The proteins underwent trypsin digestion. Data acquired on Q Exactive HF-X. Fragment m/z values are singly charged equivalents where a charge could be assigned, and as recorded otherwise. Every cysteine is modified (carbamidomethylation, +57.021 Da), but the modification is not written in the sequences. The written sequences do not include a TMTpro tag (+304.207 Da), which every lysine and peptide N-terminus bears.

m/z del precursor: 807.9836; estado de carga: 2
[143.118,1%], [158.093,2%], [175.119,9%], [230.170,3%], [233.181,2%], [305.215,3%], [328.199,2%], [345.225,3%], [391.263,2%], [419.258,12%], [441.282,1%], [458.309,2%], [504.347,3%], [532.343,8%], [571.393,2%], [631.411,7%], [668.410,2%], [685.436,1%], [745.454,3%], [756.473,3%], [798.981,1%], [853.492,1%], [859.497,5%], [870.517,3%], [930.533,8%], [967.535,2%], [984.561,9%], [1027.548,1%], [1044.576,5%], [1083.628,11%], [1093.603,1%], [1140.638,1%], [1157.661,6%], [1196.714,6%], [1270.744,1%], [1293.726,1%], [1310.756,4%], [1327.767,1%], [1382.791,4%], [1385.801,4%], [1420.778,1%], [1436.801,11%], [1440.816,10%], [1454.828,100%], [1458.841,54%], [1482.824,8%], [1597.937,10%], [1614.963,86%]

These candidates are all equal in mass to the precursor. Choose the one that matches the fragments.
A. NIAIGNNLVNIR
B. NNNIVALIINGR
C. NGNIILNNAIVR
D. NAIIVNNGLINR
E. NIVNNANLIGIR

(E)

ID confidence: 0.99
Explained peaks: y1 = 175.119, y3 = 345.225, y4 = 458.309, y5 = 571.393, y6 = 685.436, y7 = 756.473, y8 = 870.517, y9 = 984.561, y10 = 1083.628, y11 = 1196.714, b1 = 419.258, b2 = 532.343, b3 = 631.411, b4 = 745.454, b5 = 859.497, b6 = 930.533, b7 = 1044.576, b8 = 1157.661, b9 = 1270.744, b10 = 1327.767, y1-NH3 = 158.093, y3-NH3 = 328.199, y4-NH3 = 441.282, y6-NH3 = 668.410, y8-NH3 = 853.492, y9-NH3 = 967.535, b7-NH3 = 1027.548, b8-NH3 = 1140.638, a1 = 391.263, a2 = 504.347, prec-H2O^2 = 798.981, prec = 1614.963, cleaved tag = 305.215